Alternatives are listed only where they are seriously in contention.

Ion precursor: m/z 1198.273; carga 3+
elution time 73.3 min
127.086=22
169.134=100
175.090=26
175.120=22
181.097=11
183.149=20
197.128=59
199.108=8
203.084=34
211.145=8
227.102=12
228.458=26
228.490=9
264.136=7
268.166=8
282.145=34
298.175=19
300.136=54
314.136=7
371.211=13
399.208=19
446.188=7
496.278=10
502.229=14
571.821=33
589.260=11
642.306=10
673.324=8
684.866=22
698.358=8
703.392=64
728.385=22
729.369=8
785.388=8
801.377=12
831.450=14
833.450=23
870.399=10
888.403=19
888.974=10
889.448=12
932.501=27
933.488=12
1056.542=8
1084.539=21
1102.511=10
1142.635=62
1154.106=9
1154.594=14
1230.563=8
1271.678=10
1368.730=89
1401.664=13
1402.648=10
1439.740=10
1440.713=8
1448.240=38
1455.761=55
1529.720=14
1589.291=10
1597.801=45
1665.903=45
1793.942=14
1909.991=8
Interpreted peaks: 175.120 -> y1 +R, 703.392 -> y6, 831.450 -> y7 +Q, 932.501 -> y8 +T, 1142.635 -> y10 +PI, 571.821 -> y10^2+, 1271.678 -> y11 +E, 1368.730 -> y12 +P, 684.866 -> y12^2+, 1455.761 -> y13 +S, 728.385 -> y13^2+, 1665.903 -> y15 +PI, 833.450 -> y15^2+, 1793.942 -> y16 +Q, 1154.106 -> y21^2+, 1448.240 -> y26^2+, 1597.801 -> y29^2+ +PTT, 203.084 -> b2 +AM, 300.136 -> b3 +P, 399.208 -> b4 +V, 698.358 -> b7 +PTT, 888.974 -> y16-17^2+, 1439.740 -> y26-17^2+, 1589.291 -> y29-17^2+, 175.090 -> a2, 371.211 -> a4, 169.134 -> internal PV-28, 181.097 -> internal PT-18, 183.149 -> internal PI-28, 197.128 -> internal PV, 199.108 -> internal PT, 211.145 -> internal PI, 227.102 -> internal PE, 298.175 -> internal VPT, 314.136 -> internal SPE, 446.188 -> internal TTDQ, 496.278 -> internal PVPTT, 502.229 -> internal PEFQ, 589.260 -> internal PEFQS, 642.306 -> internal PVTTDQ, 673.324 -> internal PTTPEF
Proposed peptide: AMPVPTTPEFQSPVTTDQPISPEPITQPSCIKR [fairly confident, 90%]
Share of listed intensity explained: 78%
Cleavages seen: 15 of 32
Order not fixed by the main ion series: A1-M2, P5-T7, P8-S12, P13-D17, P19-I20, P24-I25, P28-K32

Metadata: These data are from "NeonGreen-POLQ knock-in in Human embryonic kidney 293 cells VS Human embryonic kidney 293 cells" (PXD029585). The sample material stems from Homo sapiens. Pull-down of endogenously NeonGreen-tagged DNA polymerase theta (Polθ) from nuclear extracts of HEK-293T knock-in cells to identify its binding partners, compared with the same beads incubated in extracts of untagged parental HEK cells. The study addresses how Polθ repairs DNA double-strand breaks in mitosis and interacts with homologous recombination proteins; three independent experiments were analysed. Recorded for this sample: strain: HEK-293T; material: nuclear extract; extract: mNeonGreen-Trap immunoprecipitation. For digestion, trypsin was used. Instrument used: Orbitrap Exploris 480. Fragmentation used: HCD.